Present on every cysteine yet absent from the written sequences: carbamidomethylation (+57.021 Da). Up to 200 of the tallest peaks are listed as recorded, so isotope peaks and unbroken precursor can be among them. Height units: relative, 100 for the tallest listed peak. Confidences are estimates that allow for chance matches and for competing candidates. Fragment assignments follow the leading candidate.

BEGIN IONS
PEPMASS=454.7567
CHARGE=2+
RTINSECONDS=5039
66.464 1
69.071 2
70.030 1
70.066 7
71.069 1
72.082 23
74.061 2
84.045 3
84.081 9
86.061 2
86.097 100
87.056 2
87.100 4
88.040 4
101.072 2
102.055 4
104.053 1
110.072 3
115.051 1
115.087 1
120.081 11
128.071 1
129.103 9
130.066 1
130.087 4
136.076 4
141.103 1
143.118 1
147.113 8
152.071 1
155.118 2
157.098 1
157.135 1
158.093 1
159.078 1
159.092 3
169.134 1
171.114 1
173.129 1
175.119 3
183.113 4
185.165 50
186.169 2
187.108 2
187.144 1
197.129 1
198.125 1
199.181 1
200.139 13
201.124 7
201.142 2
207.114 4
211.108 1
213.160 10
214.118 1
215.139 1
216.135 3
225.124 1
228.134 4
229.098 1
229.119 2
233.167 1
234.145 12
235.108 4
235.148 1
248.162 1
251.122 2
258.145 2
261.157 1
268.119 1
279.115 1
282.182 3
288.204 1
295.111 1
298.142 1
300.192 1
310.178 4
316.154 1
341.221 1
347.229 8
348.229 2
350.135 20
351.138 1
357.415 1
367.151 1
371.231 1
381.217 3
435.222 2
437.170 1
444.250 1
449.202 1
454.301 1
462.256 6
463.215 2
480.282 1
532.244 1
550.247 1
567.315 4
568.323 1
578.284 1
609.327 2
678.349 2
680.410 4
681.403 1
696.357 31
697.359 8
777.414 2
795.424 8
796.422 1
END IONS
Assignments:
imm(L/I)	86.097
a2+	185.165
y6+	696.357
imm(V)	72.082
SFD internal	350.135
y2+	234.145
imm(F)	120.081
b2+	213.160
imm(K-NH3)	84.081
y1-H2O+	129.103
y7+	795.424
y1+	147.113
y3+	347.229
y6+ M+1	697.359
LS internal	201.124
y4+	462.256
y1-NH3+	130.087
SF-CO internal	207.114
LS-H2O internal	183.113
imm(D)	88.040
SF internal	235.108
imm(L/I) M+1	87.100
b3-H2O+	282.182
y2-H2O+	216.135
DL internal	229.119
a2+ M+1	186.169
y7-H2O+	777.414
VS internal	187.108
y6-H2O+	678.349
y5+	609.327
y3+ M+1	348.229
y7+ M+1	796.422
SFD internal M+1	351.138
LS-CO internal	173.129
VSFD internal	449.202
y2+ M+1	235.148
b3+	300.192
y4-H2O+	444.250
Best match: IVSFDLSK
Posterior probability: 0.99
Molecular formula: C42H69N9O13; Theoretical neutral mass: 907.5015 Da; Precursor error: -2.9 ppm; Explained intensity: 76%; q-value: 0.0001; Protein's organism: Mus musculus; Precursor neutral mass: 907.499 Da; Residues whose order the peaks leave open: none

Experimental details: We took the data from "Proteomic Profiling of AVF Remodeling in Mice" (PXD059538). Biological source: Mus musculus. enzyme=trypsin. MS/MS acquired on Q Exactive HF.